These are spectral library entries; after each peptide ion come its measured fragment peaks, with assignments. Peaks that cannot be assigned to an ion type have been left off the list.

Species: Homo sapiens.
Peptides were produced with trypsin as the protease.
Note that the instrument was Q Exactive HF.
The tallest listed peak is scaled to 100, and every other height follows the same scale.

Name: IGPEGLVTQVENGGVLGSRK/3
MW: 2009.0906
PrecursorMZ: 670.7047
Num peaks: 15
127.087 47 int GP-CO
129.102 100 y1-H2O+
155.082 33 int GP
171.113 30 b2+
284.124 44 int GPE
397.207 30 b4+
447.268 88 y4+
560.351 90 y5+
672.869 31 y13++
722.399 50 y14++
773.462 27 y8+
807.450 33 y16++
949.004 45 y19++
1016.538 88 y10+
1115.606 50 y11+
Estimated probability: 0.99

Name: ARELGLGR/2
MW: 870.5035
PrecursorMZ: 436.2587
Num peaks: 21
112.087 28 immonium R-NH3
158.092 57 y1-NH3+
175.119 86 y1+
211.119 89 b2-NH3+
215.114 38 y2-NH3+
228.146 23 b2+
232.141 13 y2+
340.162 32 b3-NH3+
345.225 7 y3+
392.227 48 y7-NH3++
402.245 58 y4+
427.748 24 parent-NH3++
470.270 8 b4+
515.327 64 y5+
527.296 40 b5+
612.383 48 a6+
626.361 23 y6-H2O+
640.378 37 b6+
644.372 100 y6+
697.398 40 b7+
783.449 11 y7-NH3+
Estimated probability: 0.99